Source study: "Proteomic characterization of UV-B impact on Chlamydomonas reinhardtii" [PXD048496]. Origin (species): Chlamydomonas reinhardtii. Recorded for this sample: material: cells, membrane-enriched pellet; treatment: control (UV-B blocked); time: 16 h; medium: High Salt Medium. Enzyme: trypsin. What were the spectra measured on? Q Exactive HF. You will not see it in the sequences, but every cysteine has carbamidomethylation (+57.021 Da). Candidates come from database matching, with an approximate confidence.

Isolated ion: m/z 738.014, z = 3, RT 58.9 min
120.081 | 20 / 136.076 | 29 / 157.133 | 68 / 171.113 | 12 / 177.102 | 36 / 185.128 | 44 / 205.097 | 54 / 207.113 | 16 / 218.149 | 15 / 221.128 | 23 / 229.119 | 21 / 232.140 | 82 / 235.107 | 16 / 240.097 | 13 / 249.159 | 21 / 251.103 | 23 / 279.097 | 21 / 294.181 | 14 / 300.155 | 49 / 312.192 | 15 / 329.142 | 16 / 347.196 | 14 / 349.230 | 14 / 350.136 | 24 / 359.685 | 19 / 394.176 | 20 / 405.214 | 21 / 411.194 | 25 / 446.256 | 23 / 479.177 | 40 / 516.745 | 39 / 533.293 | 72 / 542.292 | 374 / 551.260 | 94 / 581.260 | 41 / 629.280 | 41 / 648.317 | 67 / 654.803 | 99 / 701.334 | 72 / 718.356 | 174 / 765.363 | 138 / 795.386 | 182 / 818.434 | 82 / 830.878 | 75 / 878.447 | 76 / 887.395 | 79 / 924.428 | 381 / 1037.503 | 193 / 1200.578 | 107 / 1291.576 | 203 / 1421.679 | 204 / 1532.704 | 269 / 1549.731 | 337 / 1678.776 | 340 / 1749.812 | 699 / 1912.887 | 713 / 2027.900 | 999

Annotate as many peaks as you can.
232.14 y2
718.36 y6
359.69 y6++
516.75 y9++
581.26 y10++
654.80 y11++
1421.68 y12
1549.73 y13
1678.78 y14
1749.81 y15
1912.89 y16
2027.90 y17
185.13 b2
300.16 b3
701.33 y6-NH3
887.40 y8-NH3
1532.70 y13-NH3
830.88 y14-H2O++
1291.58 b11-NH3
924.43 b16-H2O++
157.13 a2
207.11 internal YA-CO
229.12 internal LD
235.11 internal YA
251.10 internal DY-CO
279.10 internal DY
350.14 internal DYA
479.18 internal DYAE
120.08 Imm-F
136.08 Imm-Y

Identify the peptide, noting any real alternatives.
ALDYAEQLFEQADTNRDGR, 99%
Probable second peptide in the scan: GFAYIEFDSVEAK (2+, m/z 738.35): b2 205.10, y2 218.15, y5 533.29, y6 648.32, y7 795.39, y10 1200.58